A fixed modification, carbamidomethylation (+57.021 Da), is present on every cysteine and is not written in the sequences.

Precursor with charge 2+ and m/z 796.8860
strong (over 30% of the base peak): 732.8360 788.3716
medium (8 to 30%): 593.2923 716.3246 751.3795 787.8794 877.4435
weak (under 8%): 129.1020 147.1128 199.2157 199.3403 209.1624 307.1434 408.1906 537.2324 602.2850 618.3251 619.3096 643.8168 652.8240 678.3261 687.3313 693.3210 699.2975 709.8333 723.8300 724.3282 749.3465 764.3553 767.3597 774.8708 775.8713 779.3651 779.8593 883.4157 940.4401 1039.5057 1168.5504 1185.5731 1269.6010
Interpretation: RRQCDLAGVETCK
Probability: 99%
Modified residues: only the fixed ones
Elemental formula: C62H109N23O22S2
Calculated monoisotopic mass: 1591.7559 Da
Error: +1.0 ppm
Explained intensity: 56%
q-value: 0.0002
Source protein: Leucine carboxyl methyltransferase 1 (LCMT1, Q9UIC8)
Location: 247-259
Protein's organism: Homo sapiens
Measured neutral mass: 1591.757 Da
Order not shown by the fragments: R1-D5, G8-V9
Annotated peaks:
- y1, 147.1128
- y2, 307.1434
- y3, 408.1906
- y4, 537.2324
- y6, 693.3210
- y7, 764.3553
- y8, 877.4435
- b5, 716.3246
- b10, 1185.5731
- b10^2, 593.2923
- b11^2, 643.8168
- b12^2, 723.8300
- y1-H2O, 129.1020
- y12-H2O^2, 709.8333
- b5-NH3, 699.2975
- b7-NH3, 883.4157
- b8-NH3, 940.4401
- b9-NH3, 1039.5057
- b10-NH3, 1168.5504
- b11-NH3, 1269.6010
- precursor-H2O^2, 787.8794
- precursor-NH3^2, 788.3716
- b12^2+i, 724.3282

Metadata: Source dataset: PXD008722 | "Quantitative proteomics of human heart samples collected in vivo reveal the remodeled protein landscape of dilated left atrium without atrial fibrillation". Origin (species): Homo sapiens. Sample details: material: right atrium biopsy; clinical group: mitral valve regurgitation; fraction: 6. Digestion protease: trypsin. Instrument = Q Exactive; fragmentation = HCD.